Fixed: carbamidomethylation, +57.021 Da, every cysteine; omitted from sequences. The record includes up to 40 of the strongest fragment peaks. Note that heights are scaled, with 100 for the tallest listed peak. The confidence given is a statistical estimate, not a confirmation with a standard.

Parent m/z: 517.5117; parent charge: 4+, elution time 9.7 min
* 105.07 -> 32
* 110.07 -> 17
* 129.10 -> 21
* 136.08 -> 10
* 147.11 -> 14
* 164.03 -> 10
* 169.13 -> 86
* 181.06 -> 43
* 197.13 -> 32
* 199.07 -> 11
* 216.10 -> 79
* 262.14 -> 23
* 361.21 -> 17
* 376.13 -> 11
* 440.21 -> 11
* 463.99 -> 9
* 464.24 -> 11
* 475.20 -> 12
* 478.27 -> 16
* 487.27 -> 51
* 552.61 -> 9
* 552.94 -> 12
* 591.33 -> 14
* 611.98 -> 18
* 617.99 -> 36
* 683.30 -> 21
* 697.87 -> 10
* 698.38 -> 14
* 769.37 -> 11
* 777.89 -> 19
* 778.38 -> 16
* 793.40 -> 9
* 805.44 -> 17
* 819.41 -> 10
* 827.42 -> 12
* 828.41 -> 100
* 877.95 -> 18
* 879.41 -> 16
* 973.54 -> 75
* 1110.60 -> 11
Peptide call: SQPVTCNVAHPATNTKVDK
Est. probability: 99%
Alternative assignments: n/a
PTMs: only the fixed ones
Elemental formula: C86H143N27O30S
Calculated mass: 2066.0215 Da
Mass error: -1.8 ppm
Share of listed intensity explained: 72%
Bonds covered: 9 of 18
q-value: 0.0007
Observed mass: 2066.018 Da
Order taken from the database: S1-Q2, C6-H10, P11-A12, T13-K16
Labelled peaks: imm(H) = 110.07, y1-H2O = 129.10, y1 = 147.11, PV-CO internal = 169.13, PV internal = 197.13, b2-NH3 = 199.07, b2 = 216.10, y2 = 262.14, y3 = 361.21, TCN internal = 376.13, VTCN internal = 475.20, y9-H2O++ = 478.27, y9++ = 487.27, y15+++ = 552.61, y15+++ iso1 = 552.94, y17+++ = 617.99, y14-NH3++ = 769.37, y14++ = 777.89, y7 = 805.44, y15-H2O++ = 819.41, y15++ = 828.41, y16++ = 877.95, y9 = 973.54

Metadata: The sample under study is from Homo sapiens. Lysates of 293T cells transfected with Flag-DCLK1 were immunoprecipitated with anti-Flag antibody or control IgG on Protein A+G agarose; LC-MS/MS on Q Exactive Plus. Experimental condition: strain: HEK293T; material: cell lysate immunoprecipitate; genotype: Flag-DCLK1 overexpression; extract: co-immunoprecipitation. The protease used was trypsin. The peptide ions were fragmented by HCD; the mass spectrometer was Q Exactive Plus.